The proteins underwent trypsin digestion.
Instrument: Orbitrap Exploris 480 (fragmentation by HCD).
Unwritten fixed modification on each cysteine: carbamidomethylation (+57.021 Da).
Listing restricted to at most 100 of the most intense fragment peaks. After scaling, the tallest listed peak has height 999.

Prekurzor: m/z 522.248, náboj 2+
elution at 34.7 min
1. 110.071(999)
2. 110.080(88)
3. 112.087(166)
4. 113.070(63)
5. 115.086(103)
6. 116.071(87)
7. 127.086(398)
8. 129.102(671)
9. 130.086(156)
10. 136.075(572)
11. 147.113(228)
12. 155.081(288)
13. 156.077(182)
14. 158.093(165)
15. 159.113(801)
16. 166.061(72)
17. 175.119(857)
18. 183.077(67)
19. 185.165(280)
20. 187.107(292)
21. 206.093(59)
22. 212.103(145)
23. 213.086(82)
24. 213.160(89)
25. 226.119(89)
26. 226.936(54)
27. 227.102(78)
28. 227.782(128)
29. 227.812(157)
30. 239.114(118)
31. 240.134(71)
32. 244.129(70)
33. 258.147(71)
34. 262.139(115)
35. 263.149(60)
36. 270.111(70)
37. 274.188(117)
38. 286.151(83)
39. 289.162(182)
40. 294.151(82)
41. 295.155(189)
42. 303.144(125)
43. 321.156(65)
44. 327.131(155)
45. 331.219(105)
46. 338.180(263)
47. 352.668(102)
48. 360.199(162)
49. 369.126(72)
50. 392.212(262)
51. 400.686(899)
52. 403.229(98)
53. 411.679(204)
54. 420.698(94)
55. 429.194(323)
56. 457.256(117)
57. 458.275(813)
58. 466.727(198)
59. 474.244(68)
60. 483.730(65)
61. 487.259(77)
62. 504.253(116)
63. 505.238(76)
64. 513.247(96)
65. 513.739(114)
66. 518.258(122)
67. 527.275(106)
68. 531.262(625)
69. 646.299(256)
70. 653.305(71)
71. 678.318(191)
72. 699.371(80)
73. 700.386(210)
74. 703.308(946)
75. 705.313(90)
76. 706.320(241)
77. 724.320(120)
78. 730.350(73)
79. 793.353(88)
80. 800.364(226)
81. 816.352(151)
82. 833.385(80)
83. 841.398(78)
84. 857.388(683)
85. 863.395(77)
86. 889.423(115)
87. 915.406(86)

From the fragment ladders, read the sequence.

With a charge of 2+, the precursor at m/z 522.248 amounts to 1042.481 Da as a neutral molecule.

The y series is read from the C-terminus and starts from water plus a proton (19.018):
y1 175.119: +156.101 = R
y 289.162: +114.043 = tentatively N, or G + G
y 360.199: +71.037 = A
y 474.244: +114.045 = N
y 531.262: +57.018 = G
y 646.299: +115.037 = D
y 703.308: +57.009 = G
y 800.364: +97.056 = P
y 857.388: +57.024 = G
Last y -> MH+ (whole peptide): 186.10 = a gap that fits S + V (order open)

b series | from N-terminus | start H+ (1.007):
b2 187.107: +186.100 = a gap that fits S + V (order open)
b3 244.129: +57.022 = G

Sequence with mass gaps: [gap 186.100]GPGDGNA[gap 114.043]R.

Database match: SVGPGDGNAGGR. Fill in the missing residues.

- SV: calculated 186.100, observed 186.100
- GG: calculated 114.043, observed 114.043
Whole peptide: calculated 1042.479 Da, measured 1042.481.

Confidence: 99%
Fragment ions:
m/z 703.308: y8
m/z 400.686: y9²⁺
m/z 175.119: y1
m/z 159.113: a2
m/z 857.388: y10
m/z 531.262: y6
m/z 429.194: y10²⁺
m/z 187.107: b2
m/z 646.299: y7
m/z 800.364: y9
m/z 289.162: y3
m/z 112.087: R-NH3 immonium
m/z 158.093: y1-NH3
m/z 360.199: y4
m/z 327.131: int. GPGD
m/z 212.103: int. GPG
m/z 513.739: precursor-NH3²⁺
m/z 513.247: precursor-H2O²⁺
m/z 226.119: b3-H2O
m/z 244.129: b3
m/z 474.244: y5